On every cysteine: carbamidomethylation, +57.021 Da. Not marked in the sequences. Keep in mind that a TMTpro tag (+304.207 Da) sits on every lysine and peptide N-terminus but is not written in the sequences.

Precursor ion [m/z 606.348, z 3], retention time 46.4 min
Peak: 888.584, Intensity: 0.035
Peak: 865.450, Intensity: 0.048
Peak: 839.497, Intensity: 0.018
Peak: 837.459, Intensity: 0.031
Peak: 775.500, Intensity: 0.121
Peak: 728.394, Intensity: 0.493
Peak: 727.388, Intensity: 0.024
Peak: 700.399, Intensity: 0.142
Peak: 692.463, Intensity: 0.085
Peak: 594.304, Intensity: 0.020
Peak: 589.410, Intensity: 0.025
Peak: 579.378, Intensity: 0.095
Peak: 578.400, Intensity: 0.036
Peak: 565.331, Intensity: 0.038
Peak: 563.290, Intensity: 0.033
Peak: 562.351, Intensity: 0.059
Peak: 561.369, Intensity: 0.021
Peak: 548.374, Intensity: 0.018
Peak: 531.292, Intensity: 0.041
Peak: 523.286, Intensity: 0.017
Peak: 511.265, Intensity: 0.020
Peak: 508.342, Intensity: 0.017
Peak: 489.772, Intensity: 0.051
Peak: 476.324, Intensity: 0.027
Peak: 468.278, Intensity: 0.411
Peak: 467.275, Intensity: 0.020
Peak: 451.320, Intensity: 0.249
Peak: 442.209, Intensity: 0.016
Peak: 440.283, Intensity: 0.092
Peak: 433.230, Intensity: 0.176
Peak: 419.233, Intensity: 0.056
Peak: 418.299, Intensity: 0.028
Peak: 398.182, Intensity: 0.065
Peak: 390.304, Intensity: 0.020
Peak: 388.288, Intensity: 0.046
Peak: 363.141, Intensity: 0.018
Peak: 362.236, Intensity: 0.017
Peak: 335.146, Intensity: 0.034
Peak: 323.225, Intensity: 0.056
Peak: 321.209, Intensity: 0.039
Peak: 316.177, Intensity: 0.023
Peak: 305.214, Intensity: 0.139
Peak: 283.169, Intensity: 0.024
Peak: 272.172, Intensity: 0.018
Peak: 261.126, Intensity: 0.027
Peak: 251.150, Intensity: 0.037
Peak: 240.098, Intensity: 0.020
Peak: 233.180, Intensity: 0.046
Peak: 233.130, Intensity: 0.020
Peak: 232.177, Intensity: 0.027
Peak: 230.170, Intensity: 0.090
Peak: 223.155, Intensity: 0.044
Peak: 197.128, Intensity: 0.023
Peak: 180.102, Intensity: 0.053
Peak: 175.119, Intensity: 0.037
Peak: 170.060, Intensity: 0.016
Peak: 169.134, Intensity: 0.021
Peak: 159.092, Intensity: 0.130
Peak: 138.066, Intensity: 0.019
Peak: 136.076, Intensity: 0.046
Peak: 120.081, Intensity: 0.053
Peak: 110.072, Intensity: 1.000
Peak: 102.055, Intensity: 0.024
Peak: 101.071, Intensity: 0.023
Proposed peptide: YPYHLM[Oxidation]LQK
Reliability: 0.99
Could also be: none found
Calculated mass: 1816.0203 Da
From protein: E3 ubiquitin-protein ligase HUWE1 (HUWE1, Q7Z6Z7)
Interpreted peaks:
- 101.071: immonium Q
- 110.072: immonium H
- 136.076: immonium Y
- 223.155: internal-HL-CO
- 233.130: internal-PY-CO
- 251.150: internal-HL
- 261.126: internal-PY
- 305.214: whole tag
- 398.182: internal-PYH
- 433.230: b4++
- 440.283: a1
- 451.320: y1
- 468.278: b1
- 489.772: b5++
- 511.265: internal-PYHL
- 561.369: y2-H2O
- 562.351: y2-NH3
- 563.290: b6++
- 565.331: b2
- 579.378: y2
- 692.463: y3
- 700.399: a3
- 728.394: b3
- 775.500: y4-CH4SO
- 837.459: a4
- 839.497: y4
- 865.450: b4
- 888.584: y5-CH4SO

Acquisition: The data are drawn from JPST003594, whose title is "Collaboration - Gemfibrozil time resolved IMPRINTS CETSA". This one is from Homo sapiens. Time-resolved IMPRINTS-CETSA (thermal shift proteomics) study of PC3 prostate cancer cells treated with 1 mM gemfibrozil, to find proteins whose thermal stability changes over time after treatment. DMSO control and four treatment times (30 min, 2 h, 6 h, 12 h) in three biological replicates were TMT16-multiplexed per heating temperature and fractionated before LC-MS. Digestion of the proteins employed trypsin. Precursors were fragmented using HCD; instrument: Q Exactive.